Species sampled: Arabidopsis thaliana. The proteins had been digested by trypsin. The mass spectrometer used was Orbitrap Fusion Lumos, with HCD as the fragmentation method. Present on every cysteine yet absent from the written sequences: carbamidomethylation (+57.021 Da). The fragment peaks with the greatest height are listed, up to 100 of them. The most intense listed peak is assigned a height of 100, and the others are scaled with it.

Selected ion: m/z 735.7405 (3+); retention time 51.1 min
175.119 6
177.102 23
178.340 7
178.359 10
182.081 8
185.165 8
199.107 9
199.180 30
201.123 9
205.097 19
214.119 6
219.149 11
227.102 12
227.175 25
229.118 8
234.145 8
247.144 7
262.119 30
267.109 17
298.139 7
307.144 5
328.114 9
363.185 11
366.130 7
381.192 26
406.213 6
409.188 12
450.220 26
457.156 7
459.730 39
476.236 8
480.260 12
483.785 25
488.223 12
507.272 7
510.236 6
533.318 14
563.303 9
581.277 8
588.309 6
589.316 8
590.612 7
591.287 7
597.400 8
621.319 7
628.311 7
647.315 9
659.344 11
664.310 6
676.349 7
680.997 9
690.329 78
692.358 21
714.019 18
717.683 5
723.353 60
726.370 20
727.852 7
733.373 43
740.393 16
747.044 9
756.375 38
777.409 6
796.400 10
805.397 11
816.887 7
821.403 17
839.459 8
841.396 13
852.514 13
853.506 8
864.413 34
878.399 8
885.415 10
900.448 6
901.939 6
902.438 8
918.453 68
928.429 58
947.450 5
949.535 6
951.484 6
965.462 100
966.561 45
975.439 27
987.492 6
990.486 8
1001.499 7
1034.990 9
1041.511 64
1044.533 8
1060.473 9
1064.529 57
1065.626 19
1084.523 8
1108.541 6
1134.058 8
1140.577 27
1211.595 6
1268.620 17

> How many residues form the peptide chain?
A total of 20 residues.

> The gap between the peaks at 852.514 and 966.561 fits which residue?
The gap comes to 114.047. The residue that fits is asparagine (N), residue mass 114.043.

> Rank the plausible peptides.
LLLKEPSANVVLSDYISSEK
How sure: confident, 99%

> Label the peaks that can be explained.
363.185: y3
450.220: y4
563.303: y5
726.370: y6
841.396: y7
928.429: y8
1041.511: y9
1140.577: y10
756.375: y14^2
227.175: b2
597.400: b5
852.514: b8
966.561: b9
483.785: b9^2
1065.626: b10
533.318: b10^2
796.400: y15-NH3^2
949.535: b9-NH3
199.180: a2
366.130: int SDY
Probable second peptide in the scan: HEGSVATIGITDHAQDHLGEVVFVELPEANSSVSK, charge 5, m/z 735.37; its peaks: y2 234.145, b2 267.109, y6 621.319, y7 692.358, y8 821.403, y9 918.453